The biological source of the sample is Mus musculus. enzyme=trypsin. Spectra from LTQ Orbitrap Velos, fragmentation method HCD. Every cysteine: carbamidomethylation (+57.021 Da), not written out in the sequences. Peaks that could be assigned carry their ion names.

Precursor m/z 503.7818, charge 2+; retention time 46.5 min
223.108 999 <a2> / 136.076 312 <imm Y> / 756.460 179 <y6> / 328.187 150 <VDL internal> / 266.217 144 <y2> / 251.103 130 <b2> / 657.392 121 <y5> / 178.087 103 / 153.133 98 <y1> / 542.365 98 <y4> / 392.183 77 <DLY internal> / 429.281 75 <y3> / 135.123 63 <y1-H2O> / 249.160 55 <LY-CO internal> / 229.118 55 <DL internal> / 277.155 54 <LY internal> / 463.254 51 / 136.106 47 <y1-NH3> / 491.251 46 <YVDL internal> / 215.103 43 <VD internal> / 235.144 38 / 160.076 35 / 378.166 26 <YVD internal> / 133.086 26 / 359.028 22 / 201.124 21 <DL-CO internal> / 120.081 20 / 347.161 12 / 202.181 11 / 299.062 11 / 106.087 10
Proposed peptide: SYVDLYLK(+6) - 99%
Mods: a heavy SILAC label on K8
Chemical formula: C42[13C]6H73N9O14
Share of listed intensity explained: 89%
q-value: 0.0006
Organism: Mus musculus